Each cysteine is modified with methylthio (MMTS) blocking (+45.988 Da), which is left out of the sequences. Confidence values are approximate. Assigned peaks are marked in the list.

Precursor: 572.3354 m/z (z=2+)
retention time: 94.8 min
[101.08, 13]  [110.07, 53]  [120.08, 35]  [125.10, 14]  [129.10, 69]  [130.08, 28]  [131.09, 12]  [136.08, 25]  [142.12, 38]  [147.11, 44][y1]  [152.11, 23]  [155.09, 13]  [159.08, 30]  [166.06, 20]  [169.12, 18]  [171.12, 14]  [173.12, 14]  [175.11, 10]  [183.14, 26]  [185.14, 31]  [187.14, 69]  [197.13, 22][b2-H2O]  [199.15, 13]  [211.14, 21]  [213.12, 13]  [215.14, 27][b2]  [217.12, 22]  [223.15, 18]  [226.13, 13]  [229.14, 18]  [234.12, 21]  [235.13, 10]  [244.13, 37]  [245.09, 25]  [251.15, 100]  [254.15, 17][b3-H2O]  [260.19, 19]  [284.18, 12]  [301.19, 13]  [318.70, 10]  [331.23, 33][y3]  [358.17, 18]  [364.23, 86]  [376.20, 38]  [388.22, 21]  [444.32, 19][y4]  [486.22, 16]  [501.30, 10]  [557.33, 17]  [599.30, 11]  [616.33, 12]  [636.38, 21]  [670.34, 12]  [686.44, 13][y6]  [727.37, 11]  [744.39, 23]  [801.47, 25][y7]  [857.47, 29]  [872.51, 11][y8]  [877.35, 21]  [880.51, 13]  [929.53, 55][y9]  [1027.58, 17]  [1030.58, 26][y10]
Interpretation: LTGADELIALK - very high, 99%
Explained intensity: 18%
Cleavages seen: 8 of 10
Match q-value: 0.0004
Precursor neutral mass: 1142.656 Da
Likely also present: IGILQDISGPK (2+, m/z 570.83): y3 = 301.19 | y4 = 388.22 | y5 = 501.30 | y6 = 616.33 | y7 = 744.39 | y8 = 857.47 | y10 = 1027.58

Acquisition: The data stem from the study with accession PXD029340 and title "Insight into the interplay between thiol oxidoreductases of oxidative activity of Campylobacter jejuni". Species of origin: Campylobacter jejuni subsp. jejuni 81116. The study characterises the oxidative Dsb disulfide-bond system of Campylobacter jejuni, combining structural and biochemical work on two monomeric DsbA proteins. Comparative proteomics of periplasmic extracts compared wild-type cells with a double mutant lacking DsbA1 and C8J_1298, with three biological replicates each, to identify Dsb substrates. Experimental condition: strain: 81116; genome: CP000814; material: cells; extract: periplasmic proteins (osmotic shock, TCA precipitation); medium: BHI with 5% fetal bovine serum; time: 16-18 h; setting: microaerobic, 37 °C. Proteins were proteolysed with trypsin. Mass spectrometer used: Q Exactive.